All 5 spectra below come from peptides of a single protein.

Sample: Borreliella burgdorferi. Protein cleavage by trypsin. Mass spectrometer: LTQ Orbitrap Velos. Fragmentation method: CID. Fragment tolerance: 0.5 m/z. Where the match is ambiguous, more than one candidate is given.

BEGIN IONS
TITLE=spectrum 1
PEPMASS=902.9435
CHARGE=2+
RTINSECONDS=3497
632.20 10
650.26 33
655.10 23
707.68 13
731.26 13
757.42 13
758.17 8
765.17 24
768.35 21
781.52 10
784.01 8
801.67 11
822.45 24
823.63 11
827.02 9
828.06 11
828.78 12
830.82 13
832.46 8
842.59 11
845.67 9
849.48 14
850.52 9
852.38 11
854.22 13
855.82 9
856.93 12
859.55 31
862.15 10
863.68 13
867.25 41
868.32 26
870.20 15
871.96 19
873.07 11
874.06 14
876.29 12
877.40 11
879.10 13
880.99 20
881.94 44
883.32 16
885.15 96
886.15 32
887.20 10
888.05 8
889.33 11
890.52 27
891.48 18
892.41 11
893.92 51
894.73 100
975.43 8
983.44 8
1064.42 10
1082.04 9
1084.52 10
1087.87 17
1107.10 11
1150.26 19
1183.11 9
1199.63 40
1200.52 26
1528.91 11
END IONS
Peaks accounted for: y_5 = 655.10, y_6 = 768.35, y_8 = 983.44, y_9 = 1084.52, y_10 = 1199.63, y_13 = 1528.91, b_7 = 822.45, precursor-H2O^2 = 893.92, precursor-NH3^2 = 894.73, b_7 isotope = 823.63, y_10 isotope = 1200.52
Sequences that fit:
* YLDTIDTSKLSYEEK | 99%

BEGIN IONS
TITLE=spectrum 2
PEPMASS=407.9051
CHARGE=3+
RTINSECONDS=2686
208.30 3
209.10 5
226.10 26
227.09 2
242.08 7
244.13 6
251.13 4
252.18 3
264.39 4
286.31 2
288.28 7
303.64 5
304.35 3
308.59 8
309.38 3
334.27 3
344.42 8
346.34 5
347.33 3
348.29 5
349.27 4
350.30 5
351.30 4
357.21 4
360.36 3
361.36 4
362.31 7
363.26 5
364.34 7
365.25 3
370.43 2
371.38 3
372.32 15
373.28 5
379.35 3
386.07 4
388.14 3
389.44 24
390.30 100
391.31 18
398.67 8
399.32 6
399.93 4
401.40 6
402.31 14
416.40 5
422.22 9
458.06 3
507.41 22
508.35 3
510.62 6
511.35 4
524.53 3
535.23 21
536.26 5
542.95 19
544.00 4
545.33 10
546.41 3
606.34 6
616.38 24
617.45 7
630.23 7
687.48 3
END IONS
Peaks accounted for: y_2 = 288.28, y_3 = 416.40, y_4 = 545.33, y_5 = 616.38, y_6 = 687.48, y_9^2 = 507.41, y_10^2 = 542.95, b_2 = 209.10, b_4 = 422.22, b_5 = 535.23, b_6 = 606.34, b_5 isotope = 536.26, y_4 isotope = 546.41, y_5 isotope = 617.45
Sequences that fit:
* HAVNLAAEKIR | 99%

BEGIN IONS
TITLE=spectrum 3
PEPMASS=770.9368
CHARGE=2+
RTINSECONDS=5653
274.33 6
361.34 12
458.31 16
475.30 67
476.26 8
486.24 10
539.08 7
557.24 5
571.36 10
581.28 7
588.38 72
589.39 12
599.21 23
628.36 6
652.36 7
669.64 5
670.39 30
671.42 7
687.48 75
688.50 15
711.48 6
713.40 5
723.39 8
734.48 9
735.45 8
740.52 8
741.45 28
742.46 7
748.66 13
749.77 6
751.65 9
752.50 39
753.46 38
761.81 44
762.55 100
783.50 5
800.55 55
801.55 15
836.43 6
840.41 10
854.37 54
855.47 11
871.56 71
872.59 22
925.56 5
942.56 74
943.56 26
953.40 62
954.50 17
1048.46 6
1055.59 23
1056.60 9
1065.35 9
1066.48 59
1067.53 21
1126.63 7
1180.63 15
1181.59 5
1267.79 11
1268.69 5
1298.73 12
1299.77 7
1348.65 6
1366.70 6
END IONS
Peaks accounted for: y_2 = 274.33, y_3 = 361.34, y_4 = 475.30, y_5 = 588.38, y_6 = 687.48, y_7 = 800.55, y_8 = 871.56, y_9 = 942.56, y_10 = 1055.59, y_11 = 1126.63, y_13 = 1298.73, b_5 = 486.24, b_6 = 599.21, b_7 = 670.39, b_8 = 741.45, b_9 = 854.37, b_10 = 953.40, b_11 = 1066.48, b_12 = 1180.63, b_13 = 1267.79, b_14 = 1366.70, y_7-NH3 = 783.50, b_6-H2O = 581.28, b_7-H2O = 652.36, b_8-H2O = 723.39, b_9-H2O = 836.43, b_11-H2O = 1048.46, b_14-H2O = 1348.65, a_8 = 713.40, a_5 or y_4-NH3 = 458.31, a_6 or y_5-NH3 = 571.36, precursor-H2O^2 = 761.81, y_4 isotope = 476.26, y_5 isotope = 589.39, b_7 isotope = 671.42, y_6 isotope = 688.50, b_8 isotope = 742.46, y_7 isotope = 801.55, b_9 isotope = 855.47, y_8 isotope = 872.59, y_9 isotope = 943.56, b_10 isotope = 954.50, y_10 isotope = 1056.60, b_11 isotope = 1067.53, b_12 isotope = 1181.59, b_13 isotope = 1268.69, y_13 isotope = 1299.77
Sequences that fit:
* IEGDALAALVLNSVR | 99%

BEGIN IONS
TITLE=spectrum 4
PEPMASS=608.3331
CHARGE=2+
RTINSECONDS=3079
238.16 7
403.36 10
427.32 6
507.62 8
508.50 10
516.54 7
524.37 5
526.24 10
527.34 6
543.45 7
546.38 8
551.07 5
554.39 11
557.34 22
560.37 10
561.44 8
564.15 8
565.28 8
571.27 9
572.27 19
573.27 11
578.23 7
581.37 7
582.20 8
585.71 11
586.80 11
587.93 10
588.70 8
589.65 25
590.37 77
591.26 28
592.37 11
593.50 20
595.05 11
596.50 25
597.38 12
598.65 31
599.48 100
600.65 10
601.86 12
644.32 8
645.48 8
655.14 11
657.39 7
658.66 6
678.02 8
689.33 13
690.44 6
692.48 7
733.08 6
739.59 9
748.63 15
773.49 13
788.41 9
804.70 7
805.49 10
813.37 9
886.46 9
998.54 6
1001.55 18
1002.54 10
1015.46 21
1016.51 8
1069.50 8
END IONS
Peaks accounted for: y_4 = 403.36, y_6 = 644.32, y_7 = 773.49, y_8 = 886.46, y_9 = 1015.46, y_9^2 = 508.50, b_5 = 572.27, b_7 = 813.37, b_10 = 1069.50, b_5-H2O = 554.39, precursor-H2O^2 = 599.48, y_9 isotope = 1016.51
Sequences that fit:
* TVEIEQLGQAK | 99%

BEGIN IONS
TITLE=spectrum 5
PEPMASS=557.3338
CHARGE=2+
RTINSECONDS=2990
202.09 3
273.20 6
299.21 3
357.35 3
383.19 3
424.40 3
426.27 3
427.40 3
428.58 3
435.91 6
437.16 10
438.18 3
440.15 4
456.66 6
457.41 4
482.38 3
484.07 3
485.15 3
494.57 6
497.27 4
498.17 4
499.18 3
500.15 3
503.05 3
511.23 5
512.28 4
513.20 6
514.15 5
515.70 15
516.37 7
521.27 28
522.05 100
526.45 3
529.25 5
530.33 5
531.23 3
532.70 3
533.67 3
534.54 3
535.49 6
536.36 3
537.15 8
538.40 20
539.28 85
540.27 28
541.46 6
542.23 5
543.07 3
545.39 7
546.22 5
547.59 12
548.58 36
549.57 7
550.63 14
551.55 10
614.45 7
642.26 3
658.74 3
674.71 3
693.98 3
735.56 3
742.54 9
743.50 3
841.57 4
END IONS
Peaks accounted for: y_6 = 614.45, y_7 = 742.54, y_8 = 841.57, b_2 = 202.09, b_3 = 273.20, b_5-H2O = 482.38, precursor-H2O^2 = 548.58, y_7 isotope = 743.50
Sequences that fit:
* SNAVKVTLGPK | 99%

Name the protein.
Chaperonin GroEL (groEL, P0C923).

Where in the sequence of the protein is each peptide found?
SNAVKVTLGPK (23-33), HAVNLAAEKIR (121-131), IEGDALAALVLNSVR (253-267), TVEIEQLGQAK (310-320), YLDTIDTSKLSYEEK (423-437).

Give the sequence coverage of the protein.
The coverage comes to 63 of 545 residues, or 12%.